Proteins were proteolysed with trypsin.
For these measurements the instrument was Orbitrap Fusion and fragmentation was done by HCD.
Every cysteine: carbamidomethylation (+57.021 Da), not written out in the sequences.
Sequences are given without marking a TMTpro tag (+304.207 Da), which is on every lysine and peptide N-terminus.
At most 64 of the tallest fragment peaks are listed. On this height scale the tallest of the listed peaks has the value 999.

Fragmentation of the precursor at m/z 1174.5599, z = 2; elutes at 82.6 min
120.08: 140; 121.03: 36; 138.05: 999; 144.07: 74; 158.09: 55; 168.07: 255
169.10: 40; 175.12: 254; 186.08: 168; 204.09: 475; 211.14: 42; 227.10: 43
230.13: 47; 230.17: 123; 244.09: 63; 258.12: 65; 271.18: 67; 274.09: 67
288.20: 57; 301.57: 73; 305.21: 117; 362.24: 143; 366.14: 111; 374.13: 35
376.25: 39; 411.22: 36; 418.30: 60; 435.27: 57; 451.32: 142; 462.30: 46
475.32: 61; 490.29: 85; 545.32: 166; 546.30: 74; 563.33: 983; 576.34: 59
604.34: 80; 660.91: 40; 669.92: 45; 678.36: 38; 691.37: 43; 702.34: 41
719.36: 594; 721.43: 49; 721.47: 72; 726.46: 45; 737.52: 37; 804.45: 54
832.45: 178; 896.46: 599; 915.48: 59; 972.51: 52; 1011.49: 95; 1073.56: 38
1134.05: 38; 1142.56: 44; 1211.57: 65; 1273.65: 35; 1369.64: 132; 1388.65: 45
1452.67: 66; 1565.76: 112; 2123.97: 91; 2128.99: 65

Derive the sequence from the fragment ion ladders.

The precursor ion (m/z 1174.5599, charge 2+) has a neutral mass of 2347.105 Da.

Here is the y series, read from the C-terminus and starting from water plus a proton (19.018):
y1 175.12: +156.10 = R
y2 288.20: +113.08 = L/I
y3 435.27: +147.07 = F
y4 563.33: +128.06 = Q
y5 678.36: +115.03 = D
y7 896.46: +218.10 = a gap, perhaps A + F
y8 1011.49: +115.03 = D
y10 1211.57: +200.08 = a gap, perhaps A + E
y12 1369.64: +158.07 = a gap, perhaps A + S, or G + T
From the final y ion to the whole peptide (MH+): 978.47 = a stretch of undetermined residues

Reading from the N-terminal end, the b series starts at a proton (1.007):
b1 362.24: +361.23 = G with the terminal +304.21
b2 490.29: +128.05 = Q
b3 604.34: +114.05 = N
b4 719.36: +115.02 = D
b5 832.45: +113.09 = L/I
b? 1452.67: +620.22 = a stretch of undetermined residues

Across the two ladders, b 832.45 to the complement of y 1369.64: 147.03 = M(+15.99)

Reading, N- to C-terminus: GQNDLM(ox)(158.07 Da)(200.08 Da)D(218.10 Da)DQFLR (unresolved stretches are given as masses). Leu and Ile weigh the same, so both are written L.

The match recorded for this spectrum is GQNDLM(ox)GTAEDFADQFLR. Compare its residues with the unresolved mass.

158.07 = GT (calculated 158.069)
200.08 = AE (calculated 200.080)
218.10 = FA (calculated 218.106)
Peptide mass: 2347.108 Da (calculated).

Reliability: 99%
Peak labels: y1 at 175.12, y2 at 288.20, y3 at 435.27, y4 at 563.33, y5 at 678.36, y7 at 896.46, y8 at 1011.49, y10 at 1211.57, y12 at 1369.64, b1 at 362.24, b2 at 490.29, b3 at 604.34, b4 at 719.36, b5 at 832.45, b11 at 1452.67, y1-NH3 at 158.09, y2-NH3 at 271.18, y4-H2O at 545.32, y4-NH3 at 546.30, y14-CH4SO at 1565.76, b4-NH3 at 702.34, b6-CH4SO at 915.48, b7-CH4SO at 972.51, b8-CH4SO at 1073.56, b11-CH4SO at 1388.65, a2 at 462.30, a3 at 576.34, a4 at 691.37, a5 at 804.45, p-CH4SO^2+ at 1142.56, int DQ at 244.09, imm F at 120.08, intact tag at 305.21